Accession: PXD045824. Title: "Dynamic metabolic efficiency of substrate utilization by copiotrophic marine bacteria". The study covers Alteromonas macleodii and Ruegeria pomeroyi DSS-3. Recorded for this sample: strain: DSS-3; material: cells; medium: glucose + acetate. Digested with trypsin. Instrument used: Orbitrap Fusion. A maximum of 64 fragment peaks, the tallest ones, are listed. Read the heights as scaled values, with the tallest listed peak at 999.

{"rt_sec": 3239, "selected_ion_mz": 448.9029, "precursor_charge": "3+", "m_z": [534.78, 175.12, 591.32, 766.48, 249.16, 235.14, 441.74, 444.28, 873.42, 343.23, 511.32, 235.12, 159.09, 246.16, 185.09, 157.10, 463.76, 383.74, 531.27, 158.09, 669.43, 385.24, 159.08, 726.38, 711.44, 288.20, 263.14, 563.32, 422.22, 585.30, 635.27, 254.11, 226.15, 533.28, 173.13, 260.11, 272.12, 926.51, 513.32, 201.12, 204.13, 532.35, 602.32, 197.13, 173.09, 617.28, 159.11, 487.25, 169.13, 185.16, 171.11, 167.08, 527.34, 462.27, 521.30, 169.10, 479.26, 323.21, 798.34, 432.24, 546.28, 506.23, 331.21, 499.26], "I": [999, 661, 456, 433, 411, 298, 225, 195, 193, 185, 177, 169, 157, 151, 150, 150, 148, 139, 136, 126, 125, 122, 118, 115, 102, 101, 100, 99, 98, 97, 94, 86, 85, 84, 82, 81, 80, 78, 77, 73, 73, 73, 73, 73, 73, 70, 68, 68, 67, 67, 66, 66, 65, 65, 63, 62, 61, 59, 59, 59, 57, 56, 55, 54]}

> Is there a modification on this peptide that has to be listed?
No, none to report.

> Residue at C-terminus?
Arginine (R)

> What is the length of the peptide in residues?
Number of residues: 11.

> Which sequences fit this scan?
YLADRYTTSVR
Est. probability: 99%
Next best: none found

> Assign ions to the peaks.
y1-NH3 158.09
y1 175.12
a2 249.16
y7 2+ 441.74
y4 462.27
y8 2+ 499.26
int ADRY 506.23
y9 2+ 534.78
y5-NH3 546.28
y5 563.32
y10 2+ 591.32
y6 726.38

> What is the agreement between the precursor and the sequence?
m/z (calc) = 448.9017; error = +2.6 ppm.

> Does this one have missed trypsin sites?
The peptide has 1, after R5.

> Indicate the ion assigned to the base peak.
Peak at m/z 534.78, assigned y9 2+: the last 9 residues (ADRYTTSVR), charge 2+.

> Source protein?
Acyl-CoA dehydrogenase family protein (SPO0775, Q5LVC7, Ruegeria pomeroyi), residues 19 to 29.